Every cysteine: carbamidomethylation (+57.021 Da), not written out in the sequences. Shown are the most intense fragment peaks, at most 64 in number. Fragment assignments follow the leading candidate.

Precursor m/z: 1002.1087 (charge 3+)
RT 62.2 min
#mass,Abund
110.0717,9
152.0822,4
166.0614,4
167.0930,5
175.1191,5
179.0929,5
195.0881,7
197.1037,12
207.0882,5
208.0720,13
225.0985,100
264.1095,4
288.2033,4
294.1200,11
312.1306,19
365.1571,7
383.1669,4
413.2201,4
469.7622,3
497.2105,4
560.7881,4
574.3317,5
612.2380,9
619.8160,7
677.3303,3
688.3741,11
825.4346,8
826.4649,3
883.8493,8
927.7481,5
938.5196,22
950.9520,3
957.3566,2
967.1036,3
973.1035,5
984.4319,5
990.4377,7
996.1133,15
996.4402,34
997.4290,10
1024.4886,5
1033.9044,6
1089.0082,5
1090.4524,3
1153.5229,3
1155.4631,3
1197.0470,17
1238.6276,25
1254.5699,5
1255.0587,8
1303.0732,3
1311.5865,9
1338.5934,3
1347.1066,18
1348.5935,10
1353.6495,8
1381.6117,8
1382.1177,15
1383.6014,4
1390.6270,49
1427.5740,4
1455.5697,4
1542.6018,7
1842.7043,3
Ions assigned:
ion	m/z
imm(H)	110.0717
y1	175.1191
a2	197.1037
b2-H2O	207.0882
b2	225.0985
y2	288.2033
b3-H2O	294.1200
b3	312.1306
b4-H2O	365.1571
b4	383.1669
y7²⁺	413.2201
y8²⁺	469.7622
b5	497.2105
y5	574.3317
b6	612.2380
y12²⁺	619.8160
y13²⁺	677.3303
y6	688.3741
y7	825.4346
b15²⁺	883.8493
y8	938.5196
y17²⁺	950.9520
b9	957.3566
y26³⁺	973.1035
prec-H2O³⁺	996.1133
prec-NH3³⁺	996.4402
y18²⁺	1024.4886
b19²⁺	1033.9044
y19²⁺	1089.0082
b20²⁺	1090.4524
y20²⁺	1153.5229
y21²⁺	1197.0470
y12	1238.6276
y23-NH3²⁺	1303.0732
y23²⁺	1311.5865
y24-NH3²⁺	1338.5934
y24²⁺	1347.1066
y13	1353.6495
y25-H2O²⁺	1381.6117
y25-H2O²⁺ 13C	1382.1177
Top hit: SHSANDSEEFFREDDGGADLHNATNLR
ID confidence: 99%
Other contenders: n/a
Theoretical neutral mass: 3003.2979 Da
Explained intensity: 72%
Bonds covered: 18 of 26
From protein: Uncharacterized protein KIAA0930 (KIAA0930, Q6ICG6)
Position in protein: 322-348
Neutral mass: 3003.304 Da
Stretches of unproven order: F11-D14, G16-D19, A23-N25

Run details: Organism: Homo sapiens. Protease: trypsin. Acquired with HCD fragmentation.